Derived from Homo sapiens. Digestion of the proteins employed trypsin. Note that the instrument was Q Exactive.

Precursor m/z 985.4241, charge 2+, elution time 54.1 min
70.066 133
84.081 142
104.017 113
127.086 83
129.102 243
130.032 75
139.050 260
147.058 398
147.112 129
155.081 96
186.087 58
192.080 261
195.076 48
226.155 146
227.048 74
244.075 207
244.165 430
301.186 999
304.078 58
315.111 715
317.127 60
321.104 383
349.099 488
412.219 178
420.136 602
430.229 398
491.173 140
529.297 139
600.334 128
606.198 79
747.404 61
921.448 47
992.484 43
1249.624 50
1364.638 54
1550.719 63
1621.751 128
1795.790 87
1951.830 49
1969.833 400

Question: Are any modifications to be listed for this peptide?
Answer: Yes. Modification(s): propionamide on C1, propionamide on C2 and propionamide on C10.

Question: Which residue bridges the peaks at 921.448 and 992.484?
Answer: Between the peaks lies a gap of 71.036, matching alanine (A), for which the residue mass is 71.037.

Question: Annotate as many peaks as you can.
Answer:
y1 147.112
y2 244.165
y3 301.186
y4 430.229
y5 529.297
y6 600.334
y7 747.404
y8 921.448
y9 992.484
y11 1249.624
y12 1364.638
y14 1550.719
y15 1621.751
y16 1795.790
b2 349.099
b3 420.136
b4 491.173
b5 606.198
y1-H2O 129.102
y2-H2O 226.155
y4-H2O 412.219
a1 147.058
a2 321.104
prec 1969.833
internal GP-CO 127.086
internal GP 155.081
internal C[Propionamide]AA 317.127
immonium P 70.066
immonium K-NH3 84.081

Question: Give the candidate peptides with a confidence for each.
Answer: C[Propionamide]C[Propionamide]AADDKEAC[Propionamide]FAVEGPK, probability 0.99